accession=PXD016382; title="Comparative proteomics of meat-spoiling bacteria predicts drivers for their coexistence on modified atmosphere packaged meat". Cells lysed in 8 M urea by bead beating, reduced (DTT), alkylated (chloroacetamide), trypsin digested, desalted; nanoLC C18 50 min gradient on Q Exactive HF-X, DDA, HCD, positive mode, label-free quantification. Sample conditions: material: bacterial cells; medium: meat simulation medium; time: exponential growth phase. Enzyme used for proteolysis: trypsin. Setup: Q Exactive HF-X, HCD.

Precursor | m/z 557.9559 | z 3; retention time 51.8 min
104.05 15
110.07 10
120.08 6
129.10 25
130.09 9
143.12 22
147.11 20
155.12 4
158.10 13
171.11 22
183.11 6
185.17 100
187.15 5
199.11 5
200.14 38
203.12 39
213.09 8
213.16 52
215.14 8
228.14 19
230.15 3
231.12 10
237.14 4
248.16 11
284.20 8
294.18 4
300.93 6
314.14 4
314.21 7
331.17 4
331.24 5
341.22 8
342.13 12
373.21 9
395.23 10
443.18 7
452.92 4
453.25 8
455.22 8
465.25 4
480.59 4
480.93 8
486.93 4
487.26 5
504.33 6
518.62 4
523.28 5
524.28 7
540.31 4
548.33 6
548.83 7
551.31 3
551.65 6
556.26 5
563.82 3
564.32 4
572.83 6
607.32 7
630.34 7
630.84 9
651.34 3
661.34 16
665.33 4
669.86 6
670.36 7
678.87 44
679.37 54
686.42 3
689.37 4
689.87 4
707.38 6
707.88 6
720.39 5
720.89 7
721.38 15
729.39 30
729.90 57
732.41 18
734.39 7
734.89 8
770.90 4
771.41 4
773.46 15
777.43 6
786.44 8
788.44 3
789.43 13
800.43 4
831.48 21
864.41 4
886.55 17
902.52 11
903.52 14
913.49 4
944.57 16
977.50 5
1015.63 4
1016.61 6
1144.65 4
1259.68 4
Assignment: MVLDVHLM(ox)VMNPEK
ID confidence: possible, 50%
Lower-ranked matches: MVLDVHLMVM(ox)NPEK (unlikely, 35%)
From protein: Ribulose-phosphate 3-epimerase (rpe, A0AB35FYR0) | Neutral mass: 1670.846 Da
Ions assigned (best match): Imm-M at 104.05; Imm-H at 110.07; y(1)-H2O at 129.10; y(1)-NH3 at 130.09; y(1) at 147.11; a(2) at 203.12; b(2) at 231.12; y(3) at 373.21; y(4) at 487.26; y(10) 2+ at 607.32; y(12)-CH4SO 2+ at 689.37; y(12)-CH4SO 2+ iso1 at 689.87; y(12) 2+ at 721.38; y(13) 2+ at 770.90; y(13) 2+ iso1 at 771.41; y(7) at 864.41; y(8)-CH4SO at 913.49; y(8) at 977.50
Probably mixed in: VLTPDEILKHEFTK [z=3] - b(2) at 213.16; y(2) at 248.16; b(3) at 314.21; y(3) at 395.23; y(4) at 524.28; y(5) at 661.34; y(6) at 789.43; y(7) at 902.52; y(9) at 1144.65; y(10) at 1259.68